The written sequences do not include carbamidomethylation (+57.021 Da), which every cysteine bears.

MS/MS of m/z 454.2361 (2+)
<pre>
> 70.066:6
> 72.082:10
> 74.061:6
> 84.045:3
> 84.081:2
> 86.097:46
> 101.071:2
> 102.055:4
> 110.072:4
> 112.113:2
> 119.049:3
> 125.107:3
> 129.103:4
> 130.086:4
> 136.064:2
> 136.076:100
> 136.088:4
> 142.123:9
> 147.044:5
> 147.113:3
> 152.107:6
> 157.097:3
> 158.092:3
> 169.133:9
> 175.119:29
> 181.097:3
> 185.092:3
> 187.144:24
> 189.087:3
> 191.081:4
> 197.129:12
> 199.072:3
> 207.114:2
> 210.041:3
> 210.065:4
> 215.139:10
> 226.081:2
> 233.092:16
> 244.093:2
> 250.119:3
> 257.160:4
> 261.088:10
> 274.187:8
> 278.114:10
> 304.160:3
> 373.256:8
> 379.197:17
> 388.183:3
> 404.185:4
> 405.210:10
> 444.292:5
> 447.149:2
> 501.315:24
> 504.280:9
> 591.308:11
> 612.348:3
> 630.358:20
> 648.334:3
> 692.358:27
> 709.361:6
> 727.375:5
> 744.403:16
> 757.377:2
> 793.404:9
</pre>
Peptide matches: {"YNEGAVVR": 0.99}
Mods: none
Chemical formula: C39H62N12O13
Calculated mass: 906.4559 Da
Mass error: +1.9 ppm
Backbone bonds with an ion: 7 of 7
Protein's organism: Caenorhabditis elegans
Explained peaks: 175.119: y1, 274.187: y2, 373.256: y3, 444.292: y4, 501.315: y5, 630.358: y6, 744.403: y7, 278.114: b2, 158.092: y1-NH3, 257.160: y2-NH3, 612.348: y6-H2O, 727.375: y7-NH3, 261.088: b2-NH3, 447.149: b4-NH3, 250.119: a2, 226.081: int. NE-H2O, 244.093: int. NE, 72.082: Imm-V, 84.045: Imm-E-H2O, 102.055: Imm-E, 136.076: Imm-Y

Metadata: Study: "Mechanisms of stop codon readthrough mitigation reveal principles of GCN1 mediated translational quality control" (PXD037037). The study's record names Caenorhabditis elegans and Homo sapiens. Digest: trypsin. Acquired on Q Exactive HF with HCD.